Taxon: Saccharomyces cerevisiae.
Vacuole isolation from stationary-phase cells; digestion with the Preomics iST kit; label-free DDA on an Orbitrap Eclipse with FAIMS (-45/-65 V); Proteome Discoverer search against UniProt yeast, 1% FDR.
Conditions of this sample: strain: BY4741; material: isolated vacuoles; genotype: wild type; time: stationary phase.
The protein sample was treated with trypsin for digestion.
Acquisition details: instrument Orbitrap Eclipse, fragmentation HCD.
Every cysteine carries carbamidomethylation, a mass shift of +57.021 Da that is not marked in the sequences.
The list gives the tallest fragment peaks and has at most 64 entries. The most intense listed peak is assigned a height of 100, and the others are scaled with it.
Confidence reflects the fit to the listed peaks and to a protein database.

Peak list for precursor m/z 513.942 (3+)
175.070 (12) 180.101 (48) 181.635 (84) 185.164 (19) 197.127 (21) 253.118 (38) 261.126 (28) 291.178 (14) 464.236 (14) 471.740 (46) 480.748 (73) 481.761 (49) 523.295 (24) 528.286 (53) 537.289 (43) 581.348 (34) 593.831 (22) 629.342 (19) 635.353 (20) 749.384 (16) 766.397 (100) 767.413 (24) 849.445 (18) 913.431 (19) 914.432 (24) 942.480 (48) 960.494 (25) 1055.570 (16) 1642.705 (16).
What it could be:
#1 IQHHITETILTYA [90%]
Modified residues: none
Elemental formula: C70H110N18O21
Calculated mass: 1538.8093 Da
Intensity explained: 40%
Bond coverage: 4 of 12
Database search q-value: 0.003
Protein match: Low-affinity phosphate transporter PHO91 (PHO91, P27514)
Residues: 273-285
Organism: Saccharomyces cerevisiae
Peak labels:
y2: 253.12
b8-H2O²⁺: 471.74
b8²⁺: 480.75
b9-H2O²⁺: 528.29
b9²⁺: 537.29
b10²⁺: 593.83
b11-H2O²⁺: 635.35
b8-H2O: 942.48
b8: 960.49
b9-H2O: 1055.57